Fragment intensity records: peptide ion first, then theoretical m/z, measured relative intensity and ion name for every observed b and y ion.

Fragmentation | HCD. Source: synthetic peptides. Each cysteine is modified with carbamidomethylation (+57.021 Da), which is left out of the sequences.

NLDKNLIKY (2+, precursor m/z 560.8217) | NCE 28
182.081(15) y1
228.134(32) b2
293.153(9) b5++
310.176(100) y2
343.161(10) b3
349.695(2) b6++
389.745(3) y6++
423.260(10) y3
447.258(8) y7++
470.285(7) b8++
471.256(12) b4
503.800(20) y8++
536.344(3) y4
585.299(10) b5
650.387(10) y5
698.383(50) b6
778.482(15) y6
811.467(85) b7
893.509(52) y7
939.562(3) b8
1006.593(3) y8

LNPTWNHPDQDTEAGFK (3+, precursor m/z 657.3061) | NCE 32
147.113(31) y1
228.134(69) b2
294.181(18) y2
351.203(24) y3
422.240(38) y4
551.282(8) y5
554.251(36) y10++
622.781(15) y11++
652.330(27) y6
679.802(14) y12++
767.357(14) y7
772.842(41) y13++
823.366(61) y14++
871.892(99) y15++
895.416(18) y8
928.914(4) y16++
1010.443(19) y9
1107.495(100) y10
1244.554(12) y11
1358.597(9) y12

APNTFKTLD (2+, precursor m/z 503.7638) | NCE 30
134.045(8) y1
169.097(14) b2
247.129(7) y2
283.140(3) b3
468.245(100) y8++
476.271(13) y4
623.340(16) y5
659.351(5) b6
724.388(18) y6
760.399(8) b7
838.430(26) y7

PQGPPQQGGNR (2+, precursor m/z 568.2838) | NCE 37
175.119(2) y1
226.119(35) b2
283.140(17) b3
346.183(3) y3
378.691(8) y7++
380.193(4) b4
403.205(12) y4
427.217(35) y8++
531.263(10) y5
659.322(3) y6
756.375(32) y7
853.427(33) y8
910.449(100) y9
1038.508(11) y10

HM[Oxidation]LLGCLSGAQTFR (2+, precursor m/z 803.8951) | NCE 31
175.119(17) y1
285.102(63) b2
398.186(20) b3
423.235(3) y3
511.270(20) b4
551.294(3) y4
568.291(3) b5
679.352(17) y6
728.322(3) b6
735.366(3) y13++
766.384(31) y7
879.468(20) y8
1039.499(20) y9
1096.520(100) y10
1209.604(51) y11
1322.688(83) y12
1469.724(9) y13

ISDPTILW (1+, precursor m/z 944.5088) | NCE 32
205.097(10) y1
316.150(26) b3
318.181(17) y2
514.251(70) b5
627.335(100) b6
629.366(23) y5
740.419(20) b7

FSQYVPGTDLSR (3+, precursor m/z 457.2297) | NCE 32
175.119(14) y1
235.108(15) b2
262.151(5) y2
296.158(3) y5++
363.166(48) b3
373.196(68) y7++
375.235(100) y3
490.262(50) y4
526.230(38) b4
591.310(28) y5
625.298(9) b5
648.331(73) y6
745.384(78) y7
779.372(1) b7
844.452(1) y8

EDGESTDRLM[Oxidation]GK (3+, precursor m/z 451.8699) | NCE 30
147.113(7) y1
204.134(11) y2
302.098(3) b3
310.681(9) y5++
351.170(5) y3
368.195(12) y6++
418.718(25) y7++
462.234(100) y8++
526.756(13) y9++
555.266(41) y10++
612.780(9) y11++
735.382(5) y6
836.429(4) y7
923.461(6) y8

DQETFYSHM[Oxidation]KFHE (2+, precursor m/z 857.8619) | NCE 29
148.060(5) y1
244.093(100) b2
285.119(99) y2
373.135(56) b3
432.188(30) y3
466.208(3) y7++
474.183(35) b4
547.740(10) y8++
560.283(28) y4
621.274(22) y9++
671.798(34) y10++
707.318(21) y5
736.319(23) y11++
784.335(52) b12++
800.348(22) y12++
844.377(28) y6
871.347(4) b7
931.409(43) y7
1008.406(9) b8
1094.472(39) y8
1241.541(16) y9
1283.536(5) b10
1342.589(12) y10
1430.604(3) b11

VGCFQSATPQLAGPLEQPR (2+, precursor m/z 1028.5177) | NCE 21
175.119(2) y1
272.172(15) y2
317.128(3) b3
400.230(12) y3
464.196(2) b4
529.273(5) y4
592.255(9) b5
679.287(4) b6
739.410(9) y6
750.324(13) b7
796.431(39) y7
796.923(3) y15++
851.372(33) b8
867.468(20) y8
870.457(3) y16++
948.424(2) b9
950.473(5) y17++
978.983(2) y18++
980.552(7) y9
1076.483(5) b10
1108.611(2) y10
1189.567(10) b11
1205.664(100) y11
1260.604(21) b12
1306.711(27) y12
1317.626(7) b13
1377.749(9) y13
1464.781(16) y14
1527.762(2) b15
1592.839(4) y15
1656.805(6) b16
1739.907(2) y16
1784.864(7) b17

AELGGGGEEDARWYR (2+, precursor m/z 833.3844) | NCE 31
175.119(42) y1
201.087(29) b2
314.171(3) b3
338.182(6) y2
428.214(5) b5
498.238(10) y7++
524.262(14) y3
562.760(5) y8++
591.270(5) y9++
619.781(3) y10++
648.292(13) y11++
671.299(6) b8
676.803(15) y12++
680.363(3) y4
733.345(100) y13++
751.400(62) y5
797.866(7) y14++
866.427(9) y6
915.369(16) b10
1124.512(4) y8
1142.507(9) b12
1328.587(3) b13
1352.598(7) y12
1491.650(14) b14